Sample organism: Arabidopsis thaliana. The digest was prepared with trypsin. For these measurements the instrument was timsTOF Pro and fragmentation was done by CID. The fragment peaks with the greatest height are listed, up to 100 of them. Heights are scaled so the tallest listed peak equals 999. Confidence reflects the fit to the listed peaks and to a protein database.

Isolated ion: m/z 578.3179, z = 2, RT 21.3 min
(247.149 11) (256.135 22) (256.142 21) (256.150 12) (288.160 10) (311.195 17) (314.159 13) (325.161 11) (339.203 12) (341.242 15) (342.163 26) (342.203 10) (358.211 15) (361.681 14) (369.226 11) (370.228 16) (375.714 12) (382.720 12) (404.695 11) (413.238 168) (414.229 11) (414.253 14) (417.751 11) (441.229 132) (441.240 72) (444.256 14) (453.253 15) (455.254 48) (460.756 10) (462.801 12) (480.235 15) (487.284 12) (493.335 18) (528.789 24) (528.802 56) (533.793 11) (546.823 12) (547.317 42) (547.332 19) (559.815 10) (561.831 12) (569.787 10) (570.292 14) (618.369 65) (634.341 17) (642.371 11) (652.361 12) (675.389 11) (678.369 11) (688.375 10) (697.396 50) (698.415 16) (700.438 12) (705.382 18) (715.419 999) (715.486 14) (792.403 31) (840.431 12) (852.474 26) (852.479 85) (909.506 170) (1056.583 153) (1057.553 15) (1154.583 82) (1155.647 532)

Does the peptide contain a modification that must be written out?
Modifications to report: none.

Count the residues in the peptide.
A total of 11 residues.

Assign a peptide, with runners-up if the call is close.
VFGHPASIATR (0.99)

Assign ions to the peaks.
547.317: y5
618.369: y6
715.419: y7
358.211: y7 2+
852.474: y8
909.506: y9
455.254: y9 2+
1056.583: y10
528.789: y10 2+
247.149: b2
441.229: b4
697.396: y7-H2O
413.238: a4
1155.647: prec
256.135: internal-PAS
342.163: internal-FGH

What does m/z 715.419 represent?
The peak at m/z 715.419 is the ion y7, which here means the last 7 residues (PASIATR), charge 1+.

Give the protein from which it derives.
Glutathione S-transferase F2 (GSTF2, P46422), residues 6 to 16; it is shared, with other genes numbering 2.